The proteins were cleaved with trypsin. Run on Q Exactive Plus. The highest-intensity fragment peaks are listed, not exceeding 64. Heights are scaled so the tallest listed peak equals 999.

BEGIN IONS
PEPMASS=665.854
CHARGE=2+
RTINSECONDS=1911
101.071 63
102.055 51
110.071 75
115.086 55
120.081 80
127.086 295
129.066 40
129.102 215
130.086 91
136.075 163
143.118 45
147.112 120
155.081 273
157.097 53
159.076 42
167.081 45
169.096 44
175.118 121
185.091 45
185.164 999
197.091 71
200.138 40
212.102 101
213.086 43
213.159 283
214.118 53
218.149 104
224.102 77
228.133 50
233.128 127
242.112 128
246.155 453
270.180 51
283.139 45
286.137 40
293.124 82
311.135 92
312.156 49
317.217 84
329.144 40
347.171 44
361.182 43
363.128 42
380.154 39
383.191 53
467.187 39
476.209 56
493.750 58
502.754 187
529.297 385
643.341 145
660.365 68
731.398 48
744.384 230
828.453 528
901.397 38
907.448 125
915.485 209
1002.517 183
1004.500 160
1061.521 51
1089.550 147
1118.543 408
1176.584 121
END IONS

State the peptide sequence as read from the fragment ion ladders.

Precursor m/z 665.854, charge 2+, neutral mass 1329.693 Da.

The y series goes from the C-terminus, and its starting value is water plus a proton (19.018):
y1 147.112: +128.094 = K
y2 218.149: +71.037 = A
y3 317.217: +99.068 = V
y5 529.297: +212.080 = possibly D + P (order not shown)
y6 643.341: +114.044 = N
y7 744.384: +101.043 = T
y8 907.448: +163.064 = Y
y9 1004.500: +97.052 = P
y10 1061.521: +57.021 = G
y11 1118.543: +57.022 = G
Between the last y ion and the whole peptide (MH+): 212.16 = possibly L/I + V (order not shown)

b series, read from the N-terminus, beginning at a proton (1.007):
b2 213.159: +212.152 = possibly L/I + V (order not shown)
b3 270.180: +57.021 = G

Together the steps give [212.152 Da]GGPYTN[212.080 Da]VAK, with each open stretch written as its mass.

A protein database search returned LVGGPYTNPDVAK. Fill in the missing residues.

LV weighs 212.152, for the gap of 212.152.
PD weighs 212.080, for the gap of 212.080.
Whole peptide: calculated 1329.693 Da, measured 1329.693.

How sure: 99%
What each peak is: 147.11 y1, 218.15 y2, 317.22 y3, 529.30 y5, 643.34 y6, 744.38 y7, 907.45 y8, 1004.50 y9, 502.75 y9^2+, 1061.52 y10, 1118.54 y11, 213.16 b2, 270.18 b3, 129.10 y1-H2O, 130.09 y1-NH3, 200.14 y2-H2O, 493.75 y9-H2O^2+, 185.16 a2, 157.10 internal VG, 185.09 internal PD-CO, 212.10 internal NP, 213.09 internal PD, 214.12 internal VGG, 286.14 internal DVA, 312.16 internal PDV, 383.19 internal PDVA, 476.21 internal PYTN, 136.08 immonium Y
Likely also present: GPSSSSPASVLDAR/2 at m/z 665.83, with 155.08 b2, 175.12 y1, 242.11 b3, 246.16 y2, 329.14 b4, 361.18 y3, 660.37 y6, 731.40 y7, 828.45 y8, 915.49 y9, 1002.52 y10, 1089.55 y11, 1176.58 y12